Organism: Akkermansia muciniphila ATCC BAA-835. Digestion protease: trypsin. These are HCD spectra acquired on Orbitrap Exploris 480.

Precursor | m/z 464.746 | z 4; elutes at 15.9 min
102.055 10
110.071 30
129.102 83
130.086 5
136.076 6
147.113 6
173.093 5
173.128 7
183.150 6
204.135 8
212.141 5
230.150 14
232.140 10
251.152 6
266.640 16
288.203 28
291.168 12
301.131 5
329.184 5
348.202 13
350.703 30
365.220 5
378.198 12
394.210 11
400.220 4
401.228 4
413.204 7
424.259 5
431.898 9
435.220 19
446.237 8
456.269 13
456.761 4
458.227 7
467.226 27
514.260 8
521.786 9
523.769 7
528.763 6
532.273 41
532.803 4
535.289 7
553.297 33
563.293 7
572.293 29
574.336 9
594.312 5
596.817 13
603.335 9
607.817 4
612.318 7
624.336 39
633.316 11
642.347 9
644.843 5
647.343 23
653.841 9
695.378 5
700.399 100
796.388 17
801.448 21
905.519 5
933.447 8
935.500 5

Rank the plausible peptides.
EAIKEAAPLHYTPGSSGK
Confidence: 99%

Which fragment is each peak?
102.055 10 a1
110.071 30 imm(H)
129.102 83 y1-H2O
130.086 5 y1-NH3
136.076 6 imm(Y)
147.113 6 y1
173.093 5 a2
173.128 7 ?
183.150 6 ?
204.135 8 y2
212.141 5 ?
230.150 14 ?
232.140 10 ?
251.152 6 int. LH
266.640 16 y6++
288.203 28 ?
291.168 12 y3
301.131 5 int. HY
329.184 5 int. KEA
348.202 13 int. PLH
350.703 30 ?
365.220 5 ?
378.198 12 y4
394.210 11 ?
400.220 4 int. KEAA
401.228 4 ?
413.204 7 ?
424.259 5 b4-H2O
431.898 9 ?
435.220 19 y5
446.237 8 ?
456.269 13 ?
456.761 4 ?
458.227 7 y9-H2O++
467.226 27 y9++
514.260 8 y6-H2O
521.786 9 b10-H2O++
523.769 7 y10++
528.763 6 ?
532.273 41 y6
532.803 4 ?
535.289 7 ?
553.297 33 b5-H2O
563.293 7 y11-H2O++
572.293 29 y11++
574.336 9 ?
594.312 5 ?
596.817 13 ?
603.335 9 ?
607.817 4 y12++
612.318 7 b11++
624.336 39 b6-H2O
633.316 11 y7
642.347 9 b6
644.843 5 ?
647.343 23 ?
653.841 9 b12-H2O++
695.378 5 b7-H2O
700.399 100 ?
796.388 17 y8
801.448 21 ?
905.519 5 b9-H2O
933.447 8 y9
935.500 5 ?